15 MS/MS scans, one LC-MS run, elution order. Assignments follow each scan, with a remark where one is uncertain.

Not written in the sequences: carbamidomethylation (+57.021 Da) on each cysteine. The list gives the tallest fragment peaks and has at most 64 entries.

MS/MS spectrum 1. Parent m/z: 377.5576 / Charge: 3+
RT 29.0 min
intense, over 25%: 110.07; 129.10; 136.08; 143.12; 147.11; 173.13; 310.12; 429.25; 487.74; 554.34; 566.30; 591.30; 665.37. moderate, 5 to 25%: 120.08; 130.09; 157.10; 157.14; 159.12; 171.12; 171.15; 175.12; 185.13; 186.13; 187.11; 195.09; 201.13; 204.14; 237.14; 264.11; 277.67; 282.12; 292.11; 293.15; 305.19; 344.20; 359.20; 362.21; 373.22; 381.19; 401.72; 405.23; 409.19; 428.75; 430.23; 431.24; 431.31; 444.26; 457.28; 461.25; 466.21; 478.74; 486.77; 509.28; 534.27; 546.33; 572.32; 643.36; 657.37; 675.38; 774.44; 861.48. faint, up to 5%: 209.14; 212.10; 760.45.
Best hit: AVVSVEN[Deamidated]GVKK (0.90)
Intensity explained: 24% | Backbone bonds with an ion: 7 of 10 | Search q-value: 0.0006 | Taxon: Carnobacterium maltaromaticum
Marked peaks:
147.11: y1 +K
431.31: y4 +GVK
546.33: y5 +N[Deamidated]
675.38: y6 +E
774.44: y7 +V
861.48: y8 +S
431.24: y8 2+
171.12: b2 +AV
129.10: y1-H2O
130.09: y1-NH3
657.37: y6-H2O
143.12: a2

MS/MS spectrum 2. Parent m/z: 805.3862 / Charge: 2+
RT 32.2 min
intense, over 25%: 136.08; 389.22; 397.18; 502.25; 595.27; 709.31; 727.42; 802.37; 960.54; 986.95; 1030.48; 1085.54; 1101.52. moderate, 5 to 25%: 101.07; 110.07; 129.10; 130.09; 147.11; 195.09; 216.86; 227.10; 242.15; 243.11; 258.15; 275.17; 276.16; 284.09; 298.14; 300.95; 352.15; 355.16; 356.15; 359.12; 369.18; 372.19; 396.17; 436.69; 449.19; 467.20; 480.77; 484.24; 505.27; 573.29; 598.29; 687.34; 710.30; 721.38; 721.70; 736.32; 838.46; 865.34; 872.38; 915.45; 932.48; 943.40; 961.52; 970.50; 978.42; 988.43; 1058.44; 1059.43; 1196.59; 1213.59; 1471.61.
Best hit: D[Dehydrated]GEIQDDQPQINQK (0.60); alternatively DGE[Dehydrated]IQDDQPQINQK (0.30)
These differ only in where the modification sits.
Taxon: Carnobacterium maltaromaticum
Marked peaks, taking the likeliest candidate:
147.11: y1 +K
275.17: y2 +Q
389.22: y3 +N
727.42: y6 +PQI
970.50: y8 +DQ
1085.54: y9 +D
1213.59: y10 +Q
284.09: b3 +D[Dehydrated]GE
397.18: b4 +I
129.10: y1-H2O
130.09: y1-NH3
258.15: y2-NH3
372.19: y3-NH3
838.46: y7-NH3
598.29: y10-H2O 2+
865.34: b8-H2O
359.12: internal-QDD
101.07: imm. Q

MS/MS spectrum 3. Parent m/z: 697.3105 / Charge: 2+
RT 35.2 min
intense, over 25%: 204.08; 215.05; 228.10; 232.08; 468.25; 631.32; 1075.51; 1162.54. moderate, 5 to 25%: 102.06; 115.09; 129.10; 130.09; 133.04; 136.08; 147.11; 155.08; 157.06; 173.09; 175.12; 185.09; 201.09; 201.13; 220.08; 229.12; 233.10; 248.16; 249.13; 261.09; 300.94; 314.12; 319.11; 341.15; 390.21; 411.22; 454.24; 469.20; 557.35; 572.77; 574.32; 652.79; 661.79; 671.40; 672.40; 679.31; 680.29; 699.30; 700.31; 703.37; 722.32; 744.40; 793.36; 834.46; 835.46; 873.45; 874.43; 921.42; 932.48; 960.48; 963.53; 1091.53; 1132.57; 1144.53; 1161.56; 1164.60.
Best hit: ACSN[Deamidated]SEIYGYTK (0.99)
Intensity explained: 50% | Backbone bonds with an ion: 10 of 11 | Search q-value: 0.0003 | Taxon: Carnobacterium maltaromaticum
Marked peaks:
147.11: y1 +K
248.16: y2 +T
468.25: y4 +GY
631.32: y5 +Y
744.40: y6 +I
873.45: y7 +E
960.48: y8 +S
1075.51: y9 +N[Deamidated]
1162.54: y10 +S
661.79: y11 2+ +C
232.08: b2 +AC
319.11: b3 +S
129.10: y1-H2O
130.09: y1-NH3
1144.53: y10-H2O
572.77: y10-H2O 2+
652.79: y11-H2O 2+
204.08: a2
102.06: imm. E
133.04: imm. C(cam)
136.08: imm. Y

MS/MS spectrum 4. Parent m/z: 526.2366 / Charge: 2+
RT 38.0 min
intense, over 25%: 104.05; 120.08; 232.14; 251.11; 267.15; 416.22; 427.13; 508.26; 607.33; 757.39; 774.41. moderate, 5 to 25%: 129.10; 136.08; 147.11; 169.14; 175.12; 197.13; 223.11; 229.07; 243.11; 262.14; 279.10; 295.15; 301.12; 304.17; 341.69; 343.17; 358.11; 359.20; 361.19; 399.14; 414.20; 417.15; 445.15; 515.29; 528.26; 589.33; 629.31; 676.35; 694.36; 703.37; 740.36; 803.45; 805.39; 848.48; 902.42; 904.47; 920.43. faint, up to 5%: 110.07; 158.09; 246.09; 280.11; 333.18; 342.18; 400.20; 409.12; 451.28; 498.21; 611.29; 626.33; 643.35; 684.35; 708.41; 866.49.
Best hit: MN[Ammonia-loss]ESVFEGR (0.75)
Marked peaks:
175.12: y1 +R
232.14: y2 +G
361.19: y3 +E
508.26: y4 +F
607.33: y5 +V
304.17: y5 2+
694.36: y6 +S
920.43: y8 +N[Ammonia-loss]E
229.07: b2 +MN[Ammonia-loss]
358.11: b3 +E
445.15: b4 +S
158.09: y1-NH3
676.35: y6-H2O
805.39: y7-H2O
902.42: y8-H2O
427.13: b4-H2O
417.15: a4
104.05: imm. M
120.08: imm. F

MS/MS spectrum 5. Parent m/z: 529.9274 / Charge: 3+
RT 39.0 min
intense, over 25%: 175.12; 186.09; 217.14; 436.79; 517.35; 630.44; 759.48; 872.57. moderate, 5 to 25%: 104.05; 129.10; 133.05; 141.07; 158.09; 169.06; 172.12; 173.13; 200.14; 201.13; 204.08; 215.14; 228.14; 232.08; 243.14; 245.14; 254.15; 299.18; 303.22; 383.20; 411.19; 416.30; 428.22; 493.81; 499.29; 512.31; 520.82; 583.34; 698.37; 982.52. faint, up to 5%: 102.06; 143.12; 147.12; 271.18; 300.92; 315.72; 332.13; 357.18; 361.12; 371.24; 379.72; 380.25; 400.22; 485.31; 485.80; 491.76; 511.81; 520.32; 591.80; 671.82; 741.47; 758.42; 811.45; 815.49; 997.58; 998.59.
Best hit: MLCAEGNIDASHLR via the M+1 peak (0.95)
Intensity explained: 18% | Backbone bonds with an ion: 8 of 13 | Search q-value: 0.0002 | Taxon: Carnobacterium maltaromaticum
Marked peaks:
175.12: y1 +R
512.31: y4 +SHL
583.34: y5 +A
698.37: y6 +D
811.45: y7 +I
982.52: y9 +GN
491.76: y9 2+
591.80: y11 2+ +AE
671.82: y12 2+ +C
245.14: b2 +ML
158.09: y1-NH3
271.18: y2-NH3
217.14: a2
102.06: imm. E
104.05: imm. M
133.05: imm. C(cam)

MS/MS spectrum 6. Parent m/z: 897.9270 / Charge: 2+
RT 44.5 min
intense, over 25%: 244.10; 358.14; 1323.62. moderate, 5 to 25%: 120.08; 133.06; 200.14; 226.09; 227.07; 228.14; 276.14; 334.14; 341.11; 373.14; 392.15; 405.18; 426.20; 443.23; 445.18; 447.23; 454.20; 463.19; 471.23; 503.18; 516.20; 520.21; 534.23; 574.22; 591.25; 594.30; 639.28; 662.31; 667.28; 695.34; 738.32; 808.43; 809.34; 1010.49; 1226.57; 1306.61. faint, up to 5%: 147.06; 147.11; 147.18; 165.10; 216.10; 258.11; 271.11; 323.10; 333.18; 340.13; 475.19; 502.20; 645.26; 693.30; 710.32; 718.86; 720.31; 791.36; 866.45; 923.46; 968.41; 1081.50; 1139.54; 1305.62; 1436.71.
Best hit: DQNLPSESDITFNGEK via the M+1 peak (0.99)
Intensity explained: 70% | Backbone bonds with an ion: 13 of 15 | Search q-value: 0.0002 | Taxon: Carnobacterium maltaromaticum
Marked peaks:
147.11: y1 +K
333.18: y3 +GE
447.23: y4 +N
594.30: y5 +F
695.34: y6 +T
808.43: y7 +I
923.46: y8 +D
1010.49: y9 +S
1139.54: y10 +E
1226.57: y11 +S
1323.62: y12 +P
662.31: y12 2+
1436.71: y13 +L
718.86: y13 2+
244.10: b2 +DQ
358.14: b3 +N
471.23: b4 +L
1305.62: y12-H2O
226.09: b2-H2O
227.07: b2-NH3
340.13: b3-H2O
341.11: b3-NH3
454.20: b4-NH3
968.41: b9-H2O
1081.50: b10-H2O
216.10: a2
443.23: a4
200.14: internal-NL-CO
228.14: internal-NL
516.20: internal-PSESD
120.08: imm. F

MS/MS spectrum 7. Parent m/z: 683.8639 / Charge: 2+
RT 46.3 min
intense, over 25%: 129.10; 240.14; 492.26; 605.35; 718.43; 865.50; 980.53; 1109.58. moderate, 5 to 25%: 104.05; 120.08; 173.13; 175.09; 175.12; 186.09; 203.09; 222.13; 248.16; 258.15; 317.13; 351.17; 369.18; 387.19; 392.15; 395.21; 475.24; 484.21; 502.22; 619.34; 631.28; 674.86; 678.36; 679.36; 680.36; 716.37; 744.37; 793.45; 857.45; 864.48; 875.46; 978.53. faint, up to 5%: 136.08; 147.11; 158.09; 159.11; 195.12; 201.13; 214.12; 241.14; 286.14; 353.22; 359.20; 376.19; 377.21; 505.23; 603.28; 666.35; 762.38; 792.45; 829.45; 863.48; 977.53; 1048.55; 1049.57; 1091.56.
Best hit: EKEDFLLPGYR (0.99)
Intensity explained: 69% | Backbone bonds with an ion: 9 of 10 | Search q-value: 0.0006 | Taxon: Carnobacterium maltaromaticum
Marked peaks:
175.12: y1 +R
395.21: y3 +GY
492.26: y4 +P
605.35: y5 +L
718.43: y6 +L
865.50: y7 +F
980.53: y8 +D
1109.58: y9 +E
619.34: y10 2+ +K
258.15: b2 +EK
387.19: b3 +E
502.22: b4 +D
762.38: b6 +FL
875.46: b7 +L
158.09: y1-NH3
475.24: y4-NH3
1091.56: y9-H2O
240.14: b2-H2O
369.18: b3-H2O
484.21: b4-H2O
631.28: b5-H2O
744.37: b6-H2O
857.45: b7-H2O
359.20: a3
674.86: prec-H2O 2+
376.19: internal-DFL
392.15: internal-EDF
505.23: internal-EDFL
120.08: imm. F
136.08: imm. Y

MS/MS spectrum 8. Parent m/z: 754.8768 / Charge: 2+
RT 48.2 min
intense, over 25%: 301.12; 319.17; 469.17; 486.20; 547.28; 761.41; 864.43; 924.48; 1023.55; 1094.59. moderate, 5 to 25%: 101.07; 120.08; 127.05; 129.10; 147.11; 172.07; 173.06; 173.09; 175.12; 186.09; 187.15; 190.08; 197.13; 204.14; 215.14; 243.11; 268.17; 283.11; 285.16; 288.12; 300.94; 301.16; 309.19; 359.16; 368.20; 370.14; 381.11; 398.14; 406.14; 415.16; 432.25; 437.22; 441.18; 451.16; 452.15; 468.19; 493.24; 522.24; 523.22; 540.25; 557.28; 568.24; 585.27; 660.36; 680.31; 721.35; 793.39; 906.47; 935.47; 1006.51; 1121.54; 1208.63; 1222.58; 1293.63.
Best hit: N[Deamidated]GQNAVYTIDIDGK (0.95)
Intensity explained: 65% | Backbone bonds with an ion: 12 of 13 | Taxon: Carnobacterium maltaromaticum
Marked peaks:
147.11: y1 +K
204.14: y2 +G
319.17: y3 +D
432.25: y4 +I
547.28: y5 +D
660.36: y6 +I
761.41: y7 +T
924.48: y8 +Y
1023.55: y9 +V
1094.59: y10 +A
1208.63: y11 +N
173.06: b2 +N[Deamidated]G
301.12: b3 +Q
415.16: b4 +N
486.20: b5 +A
585.27: b6 +V
129.10: y1-H2O
301.16: y3-H2O
906.47: y8-H2O
283.11: b3-H2O
398.14: b4-NH3
468.19: b5-H2O
469.17: b5-NH3
568.24: b6-NH3
557.28: a6
186.09: internal-GQ
187.15: internal-TI-CO
197.13: internal-TI-H2O
215.14: internal-TI
243.11: internal-QN
285.16: internal-NAV
493.24: internal-YTID
101.07: imm. Q

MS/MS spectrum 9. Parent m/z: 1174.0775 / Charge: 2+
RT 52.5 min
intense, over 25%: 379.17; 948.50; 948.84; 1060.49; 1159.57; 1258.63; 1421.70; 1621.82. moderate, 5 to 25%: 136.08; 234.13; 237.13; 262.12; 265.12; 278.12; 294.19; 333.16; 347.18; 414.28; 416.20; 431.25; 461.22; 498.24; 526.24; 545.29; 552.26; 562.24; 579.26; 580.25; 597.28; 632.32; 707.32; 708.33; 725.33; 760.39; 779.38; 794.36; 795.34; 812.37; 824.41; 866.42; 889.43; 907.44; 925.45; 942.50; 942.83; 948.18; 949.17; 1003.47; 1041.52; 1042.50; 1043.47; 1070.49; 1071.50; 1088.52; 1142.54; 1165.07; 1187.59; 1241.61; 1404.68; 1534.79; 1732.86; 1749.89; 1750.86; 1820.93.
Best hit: TYNFAQSLYVVGNEQSNHFK via the M+1 peak (0.99)
Intensity explained: 81% | Backbone bonds with an ion: 17 of 19 | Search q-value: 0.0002 | Taxon: Carnobacterium maltaromaticum
Marked peaks:
294.19: y2 +FK
431.25: y3 +H
545.29: y4 +N
632.32: y5 +S
760.39: y6 +Q
889.43: y7 +E
1003.47: y8 +N
1060.49: y9 +G
1159.57: y10 +V
1258.63: y11 +V
1421.70: y12 +Y
1534.79: y13 +L
1621.82: y14 +S
1749.89: y15 +Q
1820.93: y16 +A
1041.52: y18 2+ +NF
265.12: b2 +TY
379.17: b3 +N
526.24: b4 +F
597.28: b5 +A
725.33: b6 +Q
812.37: b7 +S
925.45: b8 +L
1088.52: b9 +Y
1187.59: b10 +V
1043.47: y9-NH3
1142.54: y10-NH3
1241.61: y11-NH3
1404.68: y12-NH3
1732.86: y15-NH3
579.26: b5-H2O
580.25: b5-NH3
707.32: b6-H2O
794.36: b7-H2O
795.34: b7-NH3
907.44: b8-H2O
1071.50: b9-NH3
237.13: a2
498.24: a4
1165.07: prec-NH3 2+
234.13: internal-NF-CO
262.12: internal-NF
278.12: internal-YN
333.16: internal-NFA
347.18: internal-FAQ
461.22: internal-NFAQ
136.08: imm. Y

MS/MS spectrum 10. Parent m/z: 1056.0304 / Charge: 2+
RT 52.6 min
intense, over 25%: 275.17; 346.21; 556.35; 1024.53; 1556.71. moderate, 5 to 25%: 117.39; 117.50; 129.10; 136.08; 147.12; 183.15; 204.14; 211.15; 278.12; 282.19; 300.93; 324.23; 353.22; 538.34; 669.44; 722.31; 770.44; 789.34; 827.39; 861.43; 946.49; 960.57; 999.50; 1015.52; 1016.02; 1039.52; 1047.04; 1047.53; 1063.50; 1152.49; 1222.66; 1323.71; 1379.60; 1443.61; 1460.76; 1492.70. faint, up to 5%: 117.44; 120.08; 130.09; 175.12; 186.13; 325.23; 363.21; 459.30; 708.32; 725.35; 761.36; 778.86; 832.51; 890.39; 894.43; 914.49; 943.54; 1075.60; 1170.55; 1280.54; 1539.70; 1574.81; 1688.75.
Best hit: none found

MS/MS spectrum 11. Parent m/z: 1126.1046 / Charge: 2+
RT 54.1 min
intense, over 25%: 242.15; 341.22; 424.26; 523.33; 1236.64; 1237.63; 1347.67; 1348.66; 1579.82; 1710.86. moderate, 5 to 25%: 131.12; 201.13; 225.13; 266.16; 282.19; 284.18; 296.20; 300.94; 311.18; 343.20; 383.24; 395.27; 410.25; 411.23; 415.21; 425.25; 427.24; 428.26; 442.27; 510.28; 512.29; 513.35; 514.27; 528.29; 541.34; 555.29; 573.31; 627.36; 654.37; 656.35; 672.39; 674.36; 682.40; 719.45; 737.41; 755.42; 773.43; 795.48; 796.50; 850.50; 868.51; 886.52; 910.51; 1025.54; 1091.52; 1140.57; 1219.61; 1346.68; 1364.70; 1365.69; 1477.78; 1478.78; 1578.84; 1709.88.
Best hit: LQVTVMTIQPN[Deamidated]DDIGLEVHK (0.90); alternatively LQVTVMTIQPNDDIGLEVHK via the M+1 peak (0.05)
The extra dalton could be deamidation or an isotope peak.
Intensity explained: 70% | Backbone bonds with an ion: 16 of 19 | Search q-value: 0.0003 | Taxon: Carnobacterium maltaromaticum
Marked peaks, taking the likeliest candidate:
284.18: y2 +HK
383.24: y3 +V
512.29: y4 +E
682.40: y6 +GL
795.48: y7 +I
910.51: y8 +D
1025.54: y9 +D
1140.57: y10 +N[Deamidated]
1237.63: y11 +P
1365.69: y12 +Q
1478.78: y13 +I
1579.82: y14 +T
1710.86: y15 +M
242.15: b2 +LQ
341.22: b3 +V
442.27: b4 +T
541.34: b5 +V
672.39: b6 +M
773.43: b7 +T
886.52: b8 +I
266.16: y2-H2O
1219.61: y11-H2O
1347.67: y12-H2O
1348.66: y12-NH3
225.13: b2-NH3
424.26: b4-H2O
523.33: b5-H2O
654.37: b6-H2O
755.42: b7-H2O
868.51: b8-H2O
201.13: internal-VT
343.20: internal-TIQ
428.26: internal-QVTV

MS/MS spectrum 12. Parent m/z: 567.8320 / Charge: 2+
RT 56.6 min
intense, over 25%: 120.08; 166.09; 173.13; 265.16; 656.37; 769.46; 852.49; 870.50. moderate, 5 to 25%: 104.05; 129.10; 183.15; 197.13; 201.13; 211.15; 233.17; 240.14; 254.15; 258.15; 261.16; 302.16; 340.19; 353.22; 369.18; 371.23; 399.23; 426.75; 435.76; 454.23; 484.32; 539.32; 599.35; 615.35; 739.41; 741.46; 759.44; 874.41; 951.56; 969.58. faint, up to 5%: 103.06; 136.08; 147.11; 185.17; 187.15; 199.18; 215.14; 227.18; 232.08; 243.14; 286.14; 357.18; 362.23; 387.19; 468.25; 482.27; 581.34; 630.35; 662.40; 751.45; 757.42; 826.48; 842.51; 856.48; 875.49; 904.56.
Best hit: KEIIDGITVF (0.99)
Intensity explained: 74% | Backbone bonds with an ion: 8 of 9 | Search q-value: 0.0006
Marked peaks:
166.09: y1 +F
265.16: y2 +V
258.15: b2 +KE
371.23: b3 +I
484.32: b4 +I
599.35: b5 +D
656.37: b6 +G
769.46: b7 +I
870.50: b8 +T
435.76: b8 2+
969.58: b9 +V
240.14: b2-H2O
353.22: b3-H2O
581.34: b5-H2O
751.45: b7-H2O
852.49: b8-H2O
426.75: b8-H2O 2+
951.56: b9-H2O
741.46: a7
842.51: a8
173.13: internal-TV-CO
187.15: internal-IT-CO
197.13: internal-IT-H2O
199.18: internal-II-CO
201.13: internal-TV
215.14: internal-IT
227.18: internal-II
243.14: internal-EI
286.14: internal-IDG
387.19: internal-DGIT
399.23: internal-IIDG
120.08: imm. F

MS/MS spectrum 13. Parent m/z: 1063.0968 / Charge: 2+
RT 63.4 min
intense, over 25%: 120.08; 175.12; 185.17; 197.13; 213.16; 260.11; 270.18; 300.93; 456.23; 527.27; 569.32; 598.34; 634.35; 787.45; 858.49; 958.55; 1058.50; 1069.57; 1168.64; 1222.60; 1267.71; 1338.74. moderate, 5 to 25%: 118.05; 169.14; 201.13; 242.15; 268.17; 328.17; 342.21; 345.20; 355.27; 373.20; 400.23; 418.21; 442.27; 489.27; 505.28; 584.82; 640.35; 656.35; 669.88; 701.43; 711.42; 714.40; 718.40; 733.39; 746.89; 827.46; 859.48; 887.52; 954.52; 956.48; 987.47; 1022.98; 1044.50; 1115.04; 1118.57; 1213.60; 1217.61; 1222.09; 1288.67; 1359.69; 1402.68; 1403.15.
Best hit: KAIVNADDEIVVAPVMQLSL (0.90)
Intensity explained: 44% | Backbone bonds with an ion: 6 of 19 | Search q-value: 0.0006 | Taxon: Carnobacterium maltaromaticum
Marked peaks:
787.45: y7
858.49: y8 +A
956.48: b9
1069.57: b10 +I
1168.64: b11 +V
584.82: b11 2+
1267.71: b12 +V
634.35: b12 2+
1338.74: b13 +A
669.88: b13 2+
718.40: b14 2+ +P
201.13: y2-H2O
442.27: y4-H2O
268.17: internal-VAP
270.18: internal-VVA
328.17: internal-PVM
342.21: internal-EIV
373.20: internal-MQL
456.23: internal-PVMQ
569.32: internal-PVMQL
656.35: internal-PVMQLS

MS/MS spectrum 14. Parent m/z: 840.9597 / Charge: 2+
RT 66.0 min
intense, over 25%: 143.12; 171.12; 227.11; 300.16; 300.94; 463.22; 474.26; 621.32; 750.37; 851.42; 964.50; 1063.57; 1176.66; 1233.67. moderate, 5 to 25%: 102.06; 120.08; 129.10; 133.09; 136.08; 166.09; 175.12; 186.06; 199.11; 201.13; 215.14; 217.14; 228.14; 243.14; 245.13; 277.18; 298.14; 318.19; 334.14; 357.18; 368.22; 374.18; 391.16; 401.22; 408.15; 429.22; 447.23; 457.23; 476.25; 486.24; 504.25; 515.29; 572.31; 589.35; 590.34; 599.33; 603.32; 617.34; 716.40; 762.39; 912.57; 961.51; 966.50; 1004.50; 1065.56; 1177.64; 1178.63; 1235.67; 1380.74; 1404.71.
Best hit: GIEFGIVLTEFPAMR via the M+1 peak (0.99)
Intensity explained: 65% | Backbone bonds with an ion: 11 of 14 | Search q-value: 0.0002 | Taxon: Carnobacterium maltaromaticum
Marked peaks:
175.12: y1 +R
474.26: y4 +PAM
621.32: y5 +F
750.37: y6 +E
851.42: y7 +T
964.50: y8 +L
1063.57: y9 +V
1176.66: y10 +I
1233.67: y11 +G
1380.74: y12 +F
171.12: b2 +GI
300.16: b3 +E
447.23: b4 +F
504.25: b5 +G
617.34: b6 +I
716.40: b7 +V
457.23: y4-NH3
429.22: b4-H2O
486.24: b5-H2O
599.33: b6-H2O
143.12: a2
476.25: a5
215.14: internal-LT
243.14: internal-IE
318.19: internal-FGI
334.14: internal-EFG
374.18: internal-EFP
102.06: imm. E
120.08: imm. F

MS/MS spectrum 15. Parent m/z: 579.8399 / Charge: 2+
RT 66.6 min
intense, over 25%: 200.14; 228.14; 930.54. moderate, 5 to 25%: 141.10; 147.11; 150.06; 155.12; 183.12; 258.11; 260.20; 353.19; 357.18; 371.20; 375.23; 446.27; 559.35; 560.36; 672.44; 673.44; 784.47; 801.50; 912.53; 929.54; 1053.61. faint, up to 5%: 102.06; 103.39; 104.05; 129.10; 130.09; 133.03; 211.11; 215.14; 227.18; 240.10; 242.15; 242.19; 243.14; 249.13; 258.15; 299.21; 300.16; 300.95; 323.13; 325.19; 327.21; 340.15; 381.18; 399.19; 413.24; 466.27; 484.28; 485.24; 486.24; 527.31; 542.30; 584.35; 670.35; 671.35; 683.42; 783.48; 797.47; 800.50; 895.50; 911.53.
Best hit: IQDQIAELVK via the M+2 peak (0.65); alternatively IQDQIAEVLK via the M+2 peak (0.05)
The peaks leave doubt about the order of one residue pair.
Marked peaks, taking the likeliest candidate:
147.11: y1 +K
559.35: y5
672.44: y6 +I
800.50: y7 +Q
242.15: b2 +IQ
357.18: b3 +D
485.24: b4 +Q
129.10: y1-H2O
130.09: y1-NH3
783.48: y7-NH3
340.15: b3-NH3
102.06: imm. E
560.36: y5 isotope
673.44: y6 isotope
801.50: y7 isotope

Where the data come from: Experimental condition: material: bacterial cells; medium: meat simulation medium; time: exponential growth phase. The protein sample was treated with trypsin for digestion. Instrument used: Q Exactive HF-X. Fragmentation used: HCD.